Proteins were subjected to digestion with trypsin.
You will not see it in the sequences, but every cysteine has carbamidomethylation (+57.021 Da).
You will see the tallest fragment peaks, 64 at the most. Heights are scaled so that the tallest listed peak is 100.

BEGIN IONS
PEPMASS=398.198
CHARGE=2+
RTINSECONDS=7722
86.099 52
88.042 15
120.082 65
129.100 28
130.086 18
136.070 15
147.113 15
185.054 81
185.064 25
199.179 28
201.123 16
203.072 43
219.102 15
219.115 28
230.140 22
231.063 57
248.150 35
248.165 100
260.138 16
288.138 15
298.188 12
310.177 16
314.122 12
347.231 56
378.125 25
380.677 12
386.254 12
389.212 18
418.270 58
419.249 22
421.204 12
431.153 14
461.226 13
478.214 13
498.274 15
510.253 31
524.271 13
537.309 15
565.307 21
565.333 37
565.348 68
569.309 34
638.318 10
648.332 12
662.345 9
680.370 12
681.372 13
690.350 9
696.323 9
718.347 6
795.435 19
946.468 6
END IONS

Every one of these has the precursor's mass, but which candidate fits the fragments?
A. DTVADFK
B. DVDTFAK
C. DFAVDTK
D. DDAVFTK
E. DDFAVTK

Option E: DDFAVTK. b and y ions with a match: 2 for A, 2 for B, 3 for C, 5 for D and 8 for E.

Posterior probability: 99%
Peak annotations: 88.042 = a1, 120.082 = immonium F, 129.100 = y1-H2O, 130.086 = y1-NH3, 147.113 = y1, 201.123 = y4-NH3 2+, 203.072 = a2, 219.115 = int. FA, 231.063 = b2, 248.165 = y2, 347.231 = y3, 378.125 = b3, 418.270 = y4, 431.153 = b4-H2O, 565.333 = y5, 662.345 = y6-H2O, 680.370 = y6